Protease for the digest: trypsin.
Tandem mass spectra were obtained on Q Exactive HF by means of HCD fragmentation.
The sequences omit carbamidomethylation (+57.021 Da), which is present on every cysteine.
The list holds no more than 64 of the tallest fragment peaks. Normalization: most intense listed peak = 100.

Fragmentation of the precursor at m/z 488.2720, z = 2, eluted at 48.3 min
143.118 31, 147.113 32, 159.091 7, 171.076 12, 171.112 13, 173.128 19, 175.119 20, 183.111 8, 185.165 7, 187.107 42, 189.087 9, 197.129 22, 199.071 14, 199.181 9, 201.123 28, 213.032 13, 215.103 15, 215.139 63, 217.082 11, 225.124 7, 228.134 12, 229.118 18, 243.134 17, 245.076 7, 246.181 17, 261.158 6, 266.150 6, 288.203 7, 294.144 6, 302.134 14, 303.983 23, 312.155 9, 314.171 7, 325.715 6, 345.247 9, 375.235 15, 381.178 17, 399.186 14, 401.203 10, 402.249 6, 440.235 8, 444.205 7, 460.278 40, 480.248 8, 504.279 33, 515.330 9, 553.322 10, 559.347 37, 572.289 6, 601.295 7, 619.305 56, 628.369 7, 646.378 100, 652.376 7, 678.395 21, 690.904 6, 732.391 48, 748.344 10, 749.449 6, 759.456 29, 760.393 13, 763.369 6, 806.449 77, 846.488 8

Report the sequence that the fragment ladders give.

A precursor at m/z 488.2720 with charge 2+ means a neutral mass of 974.529 Da.

Reading from the C-terminal end, the y series starts at water plus a proton (19.018):
y1 147.113: +128.095 = K
y2 246.181: +99.068 = V
y3 345.247: +99.066 = V
y4 460.278: +115.031 = D
y5 559.347: +99.069 = V
y6 646.378: +87.031 = S
y7 759.456: +113.078 = L/I
y8 846.488: +87.032 = S
Remainder from the last y ion to MH+: 129.05 = E

The peptide in the match is ESLSVDVVK, at 974.528 Da by calculation. These steps cannot tell L from I.

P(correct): 0.99
Assignments: y(1) +K at 147.113; y(2) +V at 246.181; y(3) +V at 345.247; y(4) +D at 460.278; y(5) +V at 559.347; y(6) +S at 646.378; y(7) +L at 759.456; y(8) +S at 846.488; b(2) +ES at 217.082; y(6)-H2O at 628.369; b(2)-H2O at 199.071; b(3)-H2O at 312.155; b(4)-H2O at 399.186; a(2) at 189.087; SVD internal at 302.134; VDV internal at 314.171; SVDV internal at 401.203